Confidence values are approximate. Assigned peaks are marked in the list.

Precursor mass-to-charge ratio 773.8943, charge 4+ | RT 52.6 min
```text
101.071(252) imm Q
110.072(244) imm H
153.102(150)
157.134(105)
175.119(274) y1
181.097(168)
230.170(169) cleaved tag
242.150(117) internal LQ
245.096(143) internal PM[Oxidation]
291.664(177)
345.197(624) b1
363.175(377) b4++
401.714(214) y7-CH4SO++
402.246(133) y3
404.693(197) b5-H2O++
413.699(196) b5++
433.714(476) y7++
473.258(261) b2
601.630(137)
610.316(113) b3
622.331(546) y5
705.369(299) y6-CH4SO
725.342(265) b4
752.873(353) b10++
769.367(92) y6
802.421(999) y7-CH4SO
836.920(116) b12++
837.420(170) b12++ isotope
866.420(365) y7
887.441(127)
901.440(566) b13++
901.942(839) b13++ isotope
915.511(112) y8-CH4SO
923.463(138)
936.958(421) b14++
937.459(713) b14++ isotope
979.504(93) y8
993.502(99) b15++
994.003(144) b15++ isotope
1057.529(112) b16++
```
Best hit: [TMT6plex]-DQHDTFFLRDPAEALQLPM[Oxidation]GYVQR
How sure: 99%
PTMs: a TMT 6/10/11-plex tag on the N-terminus and oxidation on M19
Precursor error: +3.0 ppm
Matched intensity: 91%
Cleavages seen: 16 of 23
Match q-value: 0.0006
From protein: Phenylalanine--tRNA ligase alpha subunit (Farsa, Q8C0C7)
Protein's organism: Mus musculus

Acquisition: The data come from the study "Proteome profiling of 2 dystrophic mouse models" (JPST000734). The sample material stems from Mus musculus. Recorded for this sample: strain: C57BL/6 background; material: tibialis anterior muscle; health: mixed: healthy and Duchenne muscular dystrophy models; time: 80 weeks of age; multiplexed genotypes: wild type, mdx, mdx52 (3 mice each); fraction: IEF fraction 49. Cleavage enzyme: trypsin. Instrument used: Q Exactive. Fragmentation used: HCD.